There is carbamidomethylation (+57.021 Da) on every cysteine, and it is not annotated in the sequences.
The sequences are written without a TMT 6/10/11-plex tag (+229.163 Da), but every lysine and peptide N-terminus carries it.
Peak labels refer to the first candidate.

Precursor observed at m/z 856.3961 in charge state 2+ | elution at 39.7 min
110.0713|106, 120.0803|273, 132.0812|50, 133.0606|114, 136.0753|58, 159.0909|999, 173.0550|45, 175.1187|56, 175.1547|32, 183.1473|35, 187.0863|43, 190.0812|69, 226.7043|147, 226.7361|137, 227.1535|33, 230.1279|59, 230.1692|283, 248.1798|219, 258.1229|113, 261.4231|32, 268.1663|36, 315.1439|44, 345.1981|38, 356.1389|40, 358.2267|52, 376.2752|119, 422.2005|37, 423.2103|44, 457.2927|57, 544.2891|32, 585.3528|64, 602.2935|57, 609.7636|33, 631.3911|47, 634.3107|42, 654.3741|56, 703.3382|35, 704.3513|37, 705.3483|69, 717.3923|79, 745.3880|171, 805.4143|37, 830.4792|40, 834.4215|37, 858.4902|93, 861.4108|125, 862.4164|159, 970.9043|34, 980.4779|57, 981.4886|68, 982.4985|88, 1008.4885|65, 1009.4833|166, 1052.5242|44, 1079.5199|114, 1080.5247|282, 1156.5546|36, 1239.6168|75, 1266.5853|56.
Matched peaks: 133.0606 is y1+ +N; 190.0812 is y2+ +G; 345.1981 is b1+ +D; 602.2935 is b3+ +QE; 703.3382 is b4+ +T; 861.4108 is b6+ +TG; 1008.4885 is b7+ +F; 1079.5199 is b8+ +A; 173.0550 is y2-NH3+; 980.4779 is a7+; 315.1439 is int(WAG); 120.0803 is Imm-F; 159.0909 is Imm-W; 230.1692 is whole tag; 981.4886 is a7+ iso1
Plausible peptides:
1) DQETTGFAWWAGN - 0.95
PTMs: only the fixed ones; Precursor mass error: -3.8 ppm; Share of listed intensity explained: 42%; Taxon: Arabidopsis thaliana; Neutral mass: 1710.778 Da; Termini: one end was not made by the enzyme; Order not shown by the fragments: Q2-E3, T5-G6, W9-A11

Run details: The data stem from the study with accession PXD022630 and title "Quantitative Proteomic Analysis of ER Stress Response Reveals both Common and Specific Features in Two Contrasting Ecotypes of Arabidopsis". This one is from Arabidopsis thaliana. Sample details: material: whole seedlings. The proteins were cleaved with trypsin. Recorded with HCD fragmentation (instrument: Q Exactive).